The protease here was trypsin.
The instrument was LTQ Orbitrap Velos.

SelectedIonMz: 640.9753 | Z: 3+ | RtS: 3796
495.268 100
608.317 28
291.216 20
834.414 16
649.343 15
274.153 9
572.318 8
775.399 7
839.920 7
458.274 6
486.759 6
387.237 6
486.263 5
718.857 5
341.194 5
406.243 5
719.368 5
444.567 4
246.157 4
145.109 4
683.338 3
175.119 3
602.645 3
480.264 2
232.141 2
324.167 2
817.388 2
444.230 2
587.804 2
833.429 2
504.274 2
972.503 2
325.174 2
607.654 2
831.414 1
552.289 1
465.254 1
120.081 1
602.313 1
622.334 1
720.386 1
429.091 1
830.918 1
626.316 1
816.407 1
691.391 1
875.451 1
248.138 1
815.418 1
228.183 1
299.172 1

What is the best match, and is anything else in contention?
1) [+144.1021]-ELANFDPSRPGPPS[+79.9663]GR (confidence 0.95)

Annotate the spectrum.
175.119 y1, 232.141 y2, 274.153 b1, 387.237 b2, 458.274 b3, 572.318 b4, 834.414 b6, 587.804 b9 2+, 495.268 y5-H3PO4, 248.138 y5-H3PO4 2+, 552.289 y6-H3PO4, 649.343 y7-H3PO4, 325.174 y7-H3PO4 2+, 626.316 y12-H3PO4 2+, 683.338 y13-H3PO4 2+, 718.857 y14-H3PO4 2+, 775.399 y15-H3PO4 2+, 816.407 b6-H2O, 817.388 b6-NH3, 246.157 a1, 608.317 parent-H3PO4 3+, 299.172 internal-LAN, 341.194 internal-PSR, 120.081 immonium F, 145.109 cleaved tag, 719.368 y14-H3PO4 2+ iso1

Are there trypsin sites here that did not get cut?
None.

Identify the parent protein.
Lipolysis-stimulated lipoprotein receptor (LSR, Q86X29), residues 411 to 426.